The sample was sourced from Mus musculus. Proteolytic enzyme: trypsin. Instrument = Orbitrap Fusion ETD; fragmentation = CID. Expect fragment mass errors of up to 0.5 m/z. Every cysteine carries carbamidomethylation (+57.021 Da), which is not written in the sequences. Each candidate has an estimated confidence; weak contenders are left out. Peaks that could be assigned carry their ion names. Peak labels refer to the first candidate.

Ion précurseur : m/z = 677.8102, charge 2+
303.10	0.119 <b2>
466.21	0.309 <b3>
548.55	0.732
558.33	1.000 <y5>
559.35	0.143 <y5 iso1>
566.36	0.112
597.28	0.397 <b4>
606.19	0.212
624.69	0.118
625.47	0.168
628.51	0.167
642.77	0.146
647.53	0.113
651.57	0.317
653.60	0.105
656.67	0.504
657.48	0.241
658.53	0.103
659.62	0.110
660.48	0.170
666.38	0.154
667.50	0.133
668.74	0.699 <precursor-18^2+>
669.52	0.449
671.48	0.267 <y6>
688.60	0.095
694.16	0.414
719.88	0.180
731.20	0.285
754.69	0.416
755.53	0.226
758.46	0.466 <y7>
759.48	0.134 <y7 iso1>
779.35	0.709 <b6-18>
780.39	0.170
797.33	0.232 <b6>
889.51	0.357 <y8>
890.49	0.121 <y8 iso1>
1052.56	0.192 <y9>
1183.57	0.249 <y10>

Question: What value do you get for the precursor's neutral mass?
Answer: Computed: 1353.606 Da. Method: (m/z − 1.00728) × 2.

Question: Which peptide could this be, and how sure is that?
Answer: [Carbamyl]-QMYMSLPQGEK (0.90)

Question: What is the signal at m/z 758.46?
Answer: Ion: y7. m/z: 758.46. Corresponds to the last 7 residues (SLPQGEK), charge 1+.

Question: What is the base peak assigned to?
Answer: m/z 558.33, ion y5, the last 5 residues (PQGEK), charge 1+.

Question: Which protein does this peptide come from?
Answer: Glutamine synthetase (Glul, P15105), residues 15 to 25 (not unique: other genes encoding it, 2).